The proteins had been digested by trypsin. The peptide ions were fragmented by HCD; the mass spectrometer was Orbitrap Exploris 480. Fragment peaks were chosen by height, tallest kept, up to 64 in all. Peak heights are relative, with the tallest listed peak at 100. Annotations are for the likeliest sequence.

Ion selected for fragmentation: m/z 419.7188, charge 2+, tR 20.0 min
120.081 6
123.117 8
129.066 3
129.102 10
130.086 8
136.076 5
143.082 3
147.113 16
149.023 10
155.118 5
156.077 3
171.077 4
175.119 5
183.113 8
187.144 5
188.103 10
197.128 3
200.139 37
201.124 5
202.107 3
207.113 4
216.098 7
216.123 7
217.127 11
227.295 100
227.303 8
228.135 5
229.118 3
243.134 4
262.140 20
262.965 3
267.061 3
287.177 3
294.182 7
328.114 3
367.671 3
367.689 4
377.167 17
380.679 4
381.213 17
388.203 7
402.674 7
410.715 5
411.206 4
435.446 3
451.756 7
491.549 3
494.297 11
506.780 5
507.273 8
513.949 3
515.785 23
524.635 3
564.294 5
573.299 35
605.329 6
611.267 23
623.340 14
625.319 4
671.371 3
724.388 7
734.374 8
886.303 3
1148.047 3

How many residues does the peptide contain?
It has 7 residues.

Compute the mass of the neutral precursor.
837.423 Da, found by subtracting 1.00728 from the m/z and multiplying the difference by 2.

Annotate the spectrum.
147.113: y1, 294.182: y2, 381.213: y3, 494.297: y4, 623.340: y5, 724.388: y6, 216.098: b2, 129.102: y1-H2O, 130.086: y1-NH3, 605.329: y5-H2O, 328.114: b3-NH3, 188.103: a2, 410.715: parent-H2O(2+), 411.206: parent-NH3(2+), 120.081: imm(F)

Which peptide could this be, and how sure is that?
NTEISFK [very strong]

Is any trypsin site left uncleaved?
No site was missed.

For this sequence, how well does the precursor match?
Compared with the calculated m/z (419.7189), the error amounts to -0.2 ppm.

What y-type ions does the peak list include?
y1, y2, y3, y4, y5 and y6.